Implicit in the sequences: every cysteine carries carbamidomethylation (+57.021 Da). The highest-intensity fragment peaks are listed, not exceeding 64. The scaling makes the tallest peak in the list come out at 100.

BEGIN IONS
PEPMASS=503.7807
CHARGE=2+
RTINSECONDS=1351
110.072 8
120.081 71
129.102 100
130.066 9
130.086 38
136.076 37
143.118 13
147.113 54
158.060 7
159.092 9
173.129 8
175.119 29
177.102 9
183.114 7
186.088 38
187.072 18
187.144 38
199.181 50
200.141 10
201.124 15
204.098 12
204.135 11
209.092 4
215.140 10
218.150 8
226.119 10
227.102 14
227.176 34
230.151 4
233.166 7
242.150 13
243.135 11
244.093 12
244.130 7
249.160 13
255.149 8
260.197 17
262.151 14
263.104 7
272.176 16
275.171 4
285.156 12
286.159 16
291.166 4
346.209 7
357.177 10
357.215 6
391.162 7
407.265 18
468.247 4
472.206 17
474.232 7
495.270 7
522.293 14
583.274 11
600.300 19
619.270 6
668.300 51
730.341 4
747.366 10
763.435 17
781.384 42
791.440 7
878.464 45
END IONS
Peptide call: DKIQDFLK (confidence 60%); alternatively KDIQDFLK (confidence 35%)
Observed mass: 1005.547 Da
Peak identities (top candidate): {"147.11": "y1 +K", "260.20": "y2 +L", "407.27": "y3 +F", "522.29": "y4 +D", "763.44": "y6 +IQ", "244.13": "b2 +DK", "357.22": "b3 +I", "600.30": "b5 +QD", "747.37": "b6 +F", "129.10": "y1-H2O", "130.09": "y1-NH3", "226.12": "b2-H2O", "227.10": "b2-NH3", "468.25": "b4-NH3", "583.27": "b5-NH3", "730.34": "b6-NH3", "495.27": "p-NH3^2", "357.18": "internal IQD", "391.16": "internal QDF", "120.08": "immonium F"}

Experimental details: The sample was sourced from Homo sapiens. Recorded for this sample: material: sputum. The proteins were cleaved with trypsin. The spectra were recorded on Q Exactive HF.